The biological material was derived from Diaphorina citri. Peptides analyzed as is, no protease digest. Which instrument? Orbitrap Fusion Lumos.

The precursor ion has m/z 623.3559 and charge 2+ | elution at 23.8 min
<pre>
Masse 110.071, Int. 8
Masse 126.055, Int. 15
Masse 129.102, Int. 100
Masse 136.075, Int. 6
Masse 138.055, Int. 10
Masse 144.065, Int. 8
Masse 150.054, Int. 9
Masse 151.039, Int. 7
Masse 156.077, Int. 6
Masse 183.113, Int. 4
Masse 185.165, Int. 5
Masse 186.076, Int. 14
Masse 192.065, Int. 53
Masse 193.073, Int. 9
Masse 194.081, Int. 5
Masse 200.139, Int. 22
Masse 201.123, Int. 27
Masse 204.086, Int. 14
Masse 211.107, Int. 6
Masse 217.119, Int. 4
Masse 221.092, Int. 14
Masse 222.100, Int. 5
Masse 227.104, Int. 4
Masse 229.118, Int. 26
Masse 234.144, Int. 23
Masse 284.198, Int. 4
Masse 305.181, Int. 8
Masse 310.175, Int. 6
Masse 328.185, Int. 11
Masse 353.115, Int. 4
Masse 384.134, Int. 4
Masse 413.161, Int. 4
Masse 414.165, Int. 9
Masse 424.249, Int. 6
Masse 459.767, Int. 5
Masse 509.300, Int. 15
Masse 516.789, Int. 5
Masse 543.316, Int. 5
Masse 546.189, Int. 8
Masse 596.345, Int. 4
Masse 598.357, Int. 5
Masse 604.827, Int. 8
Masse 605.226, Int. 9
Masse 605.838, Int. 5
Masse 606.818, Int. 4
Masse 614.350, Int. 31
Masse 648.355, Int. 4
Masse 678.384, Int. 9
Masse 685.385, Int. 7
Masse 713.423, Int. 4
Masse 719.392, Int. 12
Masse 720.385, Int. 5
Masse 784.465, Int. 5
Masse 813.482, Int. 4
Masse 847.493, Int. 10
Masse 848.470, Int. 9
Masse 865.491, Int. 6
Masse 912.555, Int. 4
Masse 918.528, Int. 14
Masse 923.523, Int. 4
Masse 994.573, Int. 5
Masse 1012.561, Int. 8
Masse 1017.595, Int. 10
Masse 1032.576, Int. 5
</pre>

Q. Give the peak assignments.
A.
ion	m/z
y2+	234.144
y3+	305.181
y6+	648.355
y7+	719.392
y8+	847.493
y8++	424.249
y9+	918.528
y9++	459.767
y10+	1017.595
y10++	509.300
b2+	229.118
b3+	328.185
b6+	598.357
b10+	1012.561
y2-NH3+	217.119
b2-H2O+	211.107
b3-H2O+	310.175
b9-H2O+	923.523
a2+	201.123
precursor-H2O++	614.350

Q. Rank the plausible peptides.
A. EVVAKAETLAKS [secure, 99%]

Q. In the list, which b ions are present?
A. b2, b3, b6 and b10.

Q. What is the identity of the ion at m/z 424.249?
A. The identity of the m/z 424.249 peak is y8++: the last 8 residues (KAETLAKS), charge 2+.

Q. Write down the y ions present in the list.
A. y2, y3, y6, y7, y8, y9 and y10.